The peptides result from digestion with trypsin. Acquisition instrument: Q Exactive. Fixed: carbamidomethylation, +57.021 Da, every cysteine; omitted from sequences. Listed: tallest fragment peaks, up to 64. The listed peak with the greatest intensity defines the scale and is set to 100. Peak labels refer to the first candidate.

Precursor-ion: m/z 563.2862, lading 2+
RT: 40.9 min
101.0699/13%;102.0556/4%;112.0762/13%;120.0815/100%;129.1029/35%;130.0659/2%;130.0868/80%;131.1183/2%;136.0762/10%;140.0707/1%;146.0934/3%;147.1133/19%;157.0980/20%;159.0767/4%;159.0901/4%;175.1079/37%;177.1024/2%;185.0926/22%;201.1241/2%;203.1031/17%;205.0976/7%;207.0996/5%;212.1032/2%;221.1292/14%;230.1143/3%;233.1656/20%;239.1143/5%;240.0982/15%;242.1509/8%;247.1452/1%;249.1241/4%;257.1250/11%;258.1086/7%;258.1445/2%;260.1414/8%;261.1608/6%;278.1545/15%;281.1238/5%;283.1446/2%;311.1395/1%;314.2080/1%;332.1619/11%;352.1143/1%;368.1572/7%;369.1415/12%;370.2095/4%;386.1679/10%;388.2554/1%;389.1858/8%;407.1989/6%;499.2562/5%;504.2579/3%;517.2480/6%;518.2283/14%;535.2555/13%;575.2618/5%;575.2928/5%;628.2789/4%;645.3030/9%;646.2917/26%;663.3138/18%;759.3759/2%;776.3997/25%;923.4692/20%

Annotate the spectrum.
147.1133 is y1; 278.1545 is y2; 407.1989 is y3; 535.2555 is y4; 663.3138 is y5; 332.1619 is y5²⁺; 776.3997 is y6; 923.4692 is y7; 203.1031 is b2; 129.1029 is y1-H2O; 130.0868 is y1-NH3; 260.1414 is y2-H2O; 389.1858 is y3-H2O; 517.2480 is y4-H2O; 518.2283 is y4-NH3; 645.3030 is y5-H2O; 646.2917 is y5-NH3; 759.3759 is y6-NH3; 185.0926 is b2-H2O; 175.1079 is a2; 221.1292 is int. TF-CO; 230.1143 is int. QE-CO; 233.1656 is int. FL-CO; 240.0982 is int. QE-H2O; 242.1509 is int. LQ; 249.1241 is int. TF; 257.1250 is int. QQ; 258.1086 is int. QE; 261.1608 is int. FL; 368.1572 is int. QQE-H2O; 370.2095 is int. LQQ; 386.1679 is int. QQE; 499.2562 is int. LQQE; 101.0699 is Q immonium; 102.0556 is E immonium; 120.0815 is F immonium

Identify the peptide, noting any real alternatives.
TTFLQQEMK
Confidence: 99%
Close rivals: none in contention

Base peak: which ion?
What appears at m/z 120.0815 is F immonium, namely the immonium ion of phenylalanine.

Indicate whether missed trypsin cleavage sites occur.
No site was missed.

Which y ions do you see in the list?
y1, y2, y3, y4, y5, y6 and y7.

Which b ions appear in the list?
b2.